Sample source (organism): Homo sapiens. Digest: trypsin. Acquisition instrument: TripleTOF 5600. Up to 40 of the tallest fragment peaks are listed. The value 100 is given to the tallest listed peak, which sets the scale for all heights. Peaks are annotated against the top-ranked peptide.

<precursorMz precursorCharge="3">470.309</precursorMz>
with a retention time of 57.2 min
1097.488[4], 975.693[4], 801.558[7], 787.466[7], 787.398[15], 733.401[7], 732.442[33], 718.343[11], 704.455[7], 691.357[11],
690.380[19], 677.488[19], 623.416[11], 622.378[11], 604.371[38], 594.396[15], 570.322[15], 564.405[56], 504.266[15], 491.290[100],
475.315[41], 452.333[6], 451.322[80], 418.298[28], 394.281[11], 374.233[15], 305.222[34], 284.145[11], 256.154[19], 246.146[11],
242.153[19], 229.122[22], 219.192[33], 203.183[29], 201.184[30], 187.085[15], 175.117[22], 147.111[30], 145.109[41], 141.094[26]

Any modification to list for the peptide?
Yes, this peptide carries an iTRAQ 8-plex tag on the N-terminus and an iTRAQ 8-plex tag on K7.

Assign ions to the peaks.
451.322 y1 +K(itraq8), 564.405 y2 +L, 677.488 y3 +L, 491.290 b1 +(itraq8)-W, 604.371 b2 +L, 732.442 b4 +AG, 242.153 int. LAG

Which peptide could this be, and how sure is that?
(itraq8)-WLAGLLK(itraq8)
Confidence: probable

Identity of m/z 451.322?
What appears at m/z 451.322 is y1, namely the last residue (K), charge 1+.

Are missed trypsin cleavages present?
Count: 0.

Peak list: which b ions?
b1, b2 and b4.